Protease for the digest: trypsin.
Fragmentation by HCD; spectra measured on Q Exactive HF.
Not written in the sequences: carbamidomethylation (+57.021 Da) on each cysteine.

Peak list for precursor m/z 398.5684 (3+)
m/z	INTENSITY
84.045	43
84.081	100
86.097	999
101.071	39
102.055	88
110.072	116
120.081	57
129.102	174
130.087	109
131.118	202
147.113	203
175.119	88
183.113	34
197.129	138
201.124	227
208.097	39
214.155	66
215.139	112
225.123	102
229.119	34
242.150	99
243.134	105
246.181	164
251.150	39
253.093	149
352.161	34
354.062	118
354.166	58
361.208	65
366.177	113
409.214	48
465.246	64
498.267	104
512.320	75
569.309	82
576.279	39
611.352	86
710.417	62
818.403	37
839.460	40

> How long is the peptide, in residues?
Length: 10 residues.

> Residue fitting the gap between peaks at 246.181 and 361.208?
Spacing 115.027 -> aspartate (D), residue mass 115.027.

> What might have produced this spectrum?
LQLEVLHDVK, secure, 99%

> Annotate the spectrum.
immonium E-18: 84.05
immonium K-17: 84.08
immonium L/I: 86.10
immonium Q: 101.07
immonium E: 102.06
immonium H: 110.07
y1-18: 129.10
y1-17: 130.09
y1: 147.11
internal EV-28: 201.12
a2: 214.16
internal LE-28: 215.14
b2-17: 225.12
internal EV: 229.12
b2: 242.15
internal LE: 243.13
y2: 246.18
internal LH: 251.15
internal HD: 253.09
internal HDV: 352.16
y3: 361.21
internal LHD: 366.18
internal VLHD: 465.25
y4: 498.27
y5: 611.35
y6: 710.42
y7: 839.46

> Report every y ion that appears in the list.
y1, y2, y3, y4, y5, y6 and y7.

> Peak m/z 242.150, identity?
At m/z 242.150: b2, corresponding to the first 2 residues (LQ), charge 1+.

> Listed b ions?
b2.

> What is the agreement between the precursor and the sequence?
The calculated value is m/z 398.5678, and the resulting error is +1.5 ppm.